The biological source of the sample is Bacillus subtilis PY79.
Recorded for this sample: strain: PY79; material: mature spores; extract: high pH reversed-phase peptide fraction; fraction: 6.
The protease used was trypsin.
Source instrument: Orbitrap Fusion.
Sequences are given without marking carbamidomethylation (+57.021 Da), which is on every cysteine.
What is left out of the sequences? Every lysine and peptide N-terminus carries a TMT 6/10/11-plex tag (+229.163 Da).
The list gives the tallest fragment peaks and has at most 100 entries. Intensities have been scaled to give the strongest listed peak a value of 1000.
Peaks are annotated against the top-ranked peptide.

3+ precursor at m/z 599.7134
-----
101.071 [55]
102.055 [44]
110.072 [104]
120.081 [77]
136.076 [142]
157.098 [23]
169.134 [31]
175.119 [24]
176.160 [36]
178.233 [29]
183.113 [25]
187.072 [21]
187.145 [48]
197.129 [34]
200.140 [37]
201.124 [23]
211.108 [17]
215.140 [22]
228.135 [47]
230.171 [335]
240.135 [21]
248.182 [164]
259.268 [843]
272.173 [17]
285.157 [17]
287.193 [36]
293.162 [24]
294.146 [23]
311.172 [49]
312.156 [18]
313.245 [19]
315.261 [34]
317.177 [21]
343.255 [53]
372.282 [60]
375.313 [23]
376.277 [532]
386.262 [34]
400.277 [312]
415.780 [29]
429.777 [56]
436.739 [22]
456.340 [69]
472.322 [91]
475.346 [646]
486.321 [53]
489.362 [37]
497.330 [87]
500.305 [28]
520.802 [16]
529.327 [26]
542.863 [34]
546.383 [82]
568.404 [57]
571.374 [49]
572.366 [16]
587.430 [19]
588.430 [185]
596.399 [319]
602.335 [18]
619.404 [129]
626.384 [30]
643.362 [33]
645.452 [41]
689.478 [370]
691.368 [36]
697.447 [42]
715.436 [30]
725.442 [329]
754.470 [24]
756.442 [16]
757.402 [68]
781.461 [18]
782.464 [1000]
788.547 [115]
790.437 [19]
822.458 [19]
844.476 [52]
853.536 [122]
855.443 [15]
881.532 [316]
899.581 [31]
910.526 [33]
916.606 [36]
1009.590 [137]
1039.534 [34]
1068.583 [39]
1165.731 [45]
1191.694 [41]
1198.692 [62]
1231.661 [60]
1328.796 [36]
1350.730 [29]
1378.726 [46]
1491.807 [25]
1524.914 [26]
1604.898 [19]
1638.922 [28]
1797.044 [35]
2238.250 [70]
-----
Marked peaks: {"101.071": "immonium Q", "102.055": "immonium E", "157.098": "GV internal", "169.134": "PV-CO internal", "183.113": "VT-H2O internal", "187.072": "EG internal", "187.145": "TI-CO internal", "197.129": "PV internal", "200.140": "VQ-CO internal", "201.124": "VT internal", "215.140": "TI internal", "228.135": "VQ internal", "230.171": "intact tag", "285.157": "GVQ internal", "287.193": "b1", "372.282": "a2", "376.277": "y1", "386.262": "y5-NH3++", "400.277": "b2", "475.346": "y2", "497.330": "b3", "568.404": "a4", "588.430": "y3", "596.399": "b4", "689.478": "y4", "697.447": "a5", "725.442": "b5", "754.470": "a6", "782.464": "b6", "788.547": "y5", "853.536": "a7", "881.532": "b7", "899.581": "y6-NH3", "916.606": "y6", "1009.590": "b8", "1191.694": "b10-H2O"}
Match: GLPVEGVQVTIVK
Estimated probability: 99%
Mods: only the fixed ones; Calculated monoisotopic mass: 1796.1177 Da; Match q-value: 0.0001; Protein match: Uncharacterized protein YbfJ (ybfJ, O31451); Residues: 53-65; Organism: Bacillus subtilis; Precursor neutral mass: 1796.118 Da; Residues whose order the peaks leave open: none
Apparently also in the isolation window: VEREEPVYFLLYKPR [z=4] - y1 175.119, y2 272.173, y7 1165.731, b8 1231.661, y8 1328.796, b9 1378.726, b10 1491.807, y10 1524.914, b11 1604.898